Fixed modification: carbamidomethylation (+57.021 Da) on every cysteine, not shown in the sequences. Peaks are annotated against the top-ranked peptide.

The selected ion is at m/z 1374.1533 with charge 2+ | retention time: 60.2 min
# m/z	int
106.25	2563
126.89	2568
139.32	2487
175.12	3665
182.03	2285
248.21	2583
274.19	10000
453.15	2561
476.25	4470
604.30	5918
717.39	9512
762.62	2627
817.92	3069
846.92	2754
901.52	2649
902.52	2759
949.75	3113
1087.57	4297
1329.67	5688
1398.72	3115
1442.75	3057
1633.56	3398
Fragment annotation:
175.12	y1+ +R
274.19	y2+ +V
476.25	y4+ +SD
604.30	y5+ +Q
717.39	y6+ +L
901.52	y8+ +AL
1087.57	y10+ +AD
1329.67	y12+ +NQ
1442.75	y13+ +L
902.52	y8+ isotope
Top candidate: LQM(ox)EAGLCEEQLNQADALLQSDVR
P(correct): 0.90
Chemical formula: C112H187N33O43S2
Bond coverage: 9 of 23
Protein's organism: Homo sapiens
Measured neutral mass: 2746.292 Da

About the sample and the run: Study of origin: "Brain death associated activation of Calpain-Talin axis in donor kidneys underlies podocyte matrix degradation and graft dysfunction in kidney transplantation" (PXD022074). Sample: Homo sapiens. The sample: run type: fraction series; material: kidney cortex biopsy, pooled; fraction: gel slice 03. Peptides were produced with trypsin as the protease. Acquired on Q Exactive HF.